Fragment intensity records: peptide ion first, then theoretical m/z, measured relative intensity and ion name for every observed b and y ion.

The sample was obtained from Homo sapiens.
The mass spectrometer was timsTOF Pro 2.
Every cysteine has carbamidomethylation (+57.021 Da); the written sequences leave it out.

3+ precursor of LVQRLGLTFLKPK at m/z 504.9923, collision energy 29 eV
213.160 / 0.291 b2
244.166 / 0.421 y2
316.710 / 0.326 y5++
334.216 / 0.311 b6++
372.261 / 0.406 y3
390.758 / 0.075 b7++
441.282 / 0.406 b8++
452.287 / 0.429 y8++
485.345 / 0.686 y4
497.319 / 0.199 b4
586.879 / 0.452 y10++
610.404 / 0.297 b5
632.413 / 0.302 y5
635.406 / 0.107 b11++
650.909 / 1.000 y11++
667.425 / 0.853 b6
683.932 / 0.245 b12++
700.443 / 0.536 y12++
733.461 / 0.314 y6
780.509 / 0.305 b7
846.545 / 0.121 y7
881.557 / 0.196 b8
903.566 / 0.179 y8
1016.650 / 0.233 y9
1028.625 / 0.233 b9
1141.709 / 0.121 b10

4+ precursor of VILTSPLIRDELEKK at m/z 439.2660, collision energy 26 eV
515.798 / 0.979 y8++
517.334 / 0.521 y4
611.376 / 0.296 b6
646.377 / 0.673 y5
664.383 / 0.643 y11++
714.906 / 0.725 y12++
1030.589 / 1.000 y8

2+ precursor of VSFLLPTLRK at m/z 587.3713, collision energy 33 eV
334.176 / 0.210 b3
447.260 / 0.201 b4
517.346 / 0.180 y4
560.344 / 0.151 b5
614.398 / 1.000 y5
727.482 / 0.349 y6
840.567 / 0.222 y7
987.635 / 0.060 y8
1027.630 / 0.013 b9
1074.667 / 0.187 y9

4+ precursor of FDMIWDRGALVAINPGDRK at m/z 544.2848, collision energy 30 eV
286.661 / 1.000 y5++
303.214 / 0.679 y2
394.143 / 0.142 b3
418.241 / 0.291 y3
482.721 / 0.955 b7++
546.750 / 0.880 b9++
572.315 / 0.470 y5
686.358 / 0.522 y6
799.442 / 0.575 y7
834.452 / 0.918 y15++
870.479 / 0.500 y8
890.995 / 0.627 y16++
1092.493 / 0.724 b9
1205.577 / 0.216 b10
1375.683 / 0.589 b12

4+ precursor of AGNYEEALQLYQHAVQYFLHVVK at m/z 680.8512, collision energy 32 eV
243.109 / 0.441 b3
345.250 / 0.385 y3
406.172 / 0.667 b4
482.309 / 0.395 y4
535.215 / 0.703 b5
566.829 / 0.118 y9++
595.393 / 0.503 y5
664.257 / 0.549 b6
670.877 / 0.539 y11++
735.294 / 0.374 b7
742.461 / 1.000 y6
816.438 / 0.431 y13++
848.378 / 0.339 b8
872.980 / 0.918 y14++
905.524 / 0.436 y7
937.010 / 0.467 y15++
976.437 / 0.144 b9
993.552 / 0.133 y16++
1029.070 / 0.333 y17++
1033.583 / 0.200 y8
1093.591 / 0.513 y18++
1132.651 / 0.097 y9
1203.688 / 0.149 y10
1340.747 / 0.374 y11

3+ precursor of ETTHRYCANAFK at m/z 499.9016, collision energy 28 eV
231.098 / 0.317 b2
294.181 / 0.488 y2
365.218 / 0.358 y3
469.204 / 0.195 b4
479.261 / 0.191 y4
510.222 / 0.528 b8++
515.250 / 0.976 y8++
550.298 / 0.329 y5
567.243 / 1.000 b9++
583.780 / 0.797 y9++
602.762 / 0.386 b10++
625.305 / 0.411 b5
634.304 / 0.537 y10++
684.828 / 0.577 y11++
710.329 / 0.402 y6
873.392 / 0.394 y7
1019.436 / 0.268 b8
1133.479 / 0.224 b9
1204.516 / 0.321 b10

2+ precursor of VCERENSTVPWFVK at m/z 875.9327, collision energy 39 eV
393.250 / 0.479 y3
676.382 / 1.000 y5
976.415 / 0.458 b8
1075.484 / 0.875 b9
1077.573 / 0.604 y9
1358.616 / 0.333 b11
1505.684 / 0.354 b12